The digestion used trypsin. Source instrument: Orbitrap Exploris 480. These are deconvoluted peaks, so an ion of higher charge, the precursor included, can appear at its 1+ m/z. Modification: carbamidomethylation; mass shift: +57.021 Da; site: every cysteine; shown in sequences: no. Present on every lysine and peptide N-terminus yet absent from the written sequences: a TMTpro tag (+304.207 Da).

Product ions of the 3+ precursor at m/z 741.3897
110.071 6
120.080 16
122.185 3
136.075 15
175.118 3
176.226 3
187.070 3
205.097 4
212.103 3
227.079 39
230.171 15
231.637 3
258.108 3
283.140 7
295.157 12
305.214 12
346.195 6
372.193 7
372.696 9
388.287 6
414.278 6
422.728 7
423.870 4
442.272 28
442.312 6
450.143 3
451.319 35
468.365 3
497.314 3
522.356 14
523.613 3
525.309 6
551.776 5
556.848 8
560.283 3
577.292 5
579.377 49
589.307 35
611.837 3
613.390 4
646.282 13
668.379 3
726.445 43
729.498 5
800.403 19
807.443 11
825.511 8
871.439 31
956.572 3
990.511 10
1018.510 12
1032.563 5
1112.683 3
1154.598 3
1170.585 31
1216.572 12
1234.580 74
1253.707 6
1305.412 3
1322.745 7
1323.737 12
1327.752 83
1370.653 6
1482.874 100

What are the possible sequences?
HM(ox)PGGAFTDYVFGAK 0.99

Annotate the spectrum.
1234.58 is b9, 579.38 is y3, 726.45 is y4, 451.32 is y1, 589.31 is b2, 1170.59 is b9-CH4SO, 871.44 is b6, 442.27 is b1, 800.40 is b5, 120.08 is imm F, 136.08 is imm Y, 522.36 is y2, 305.21 is cleaved tag, 1018.51 is b7, 295.16 is b2++, 1216.57 is b9-H2O, 807.44 is b6-CH4SO, 990.51 is a7, 825.51 is y5, 372.19 is b4++, 283.14 is int. PGGA, 525.31 is b2-CH4SO, 110.07 is imm H, 414.28 is a1, 205.10 is int. FG, 212.10 is int. PGG, 560.28 is b8++

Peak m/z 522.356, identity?
m/z 522.356, ion y2, the last 2 residues (AK), charge 1+.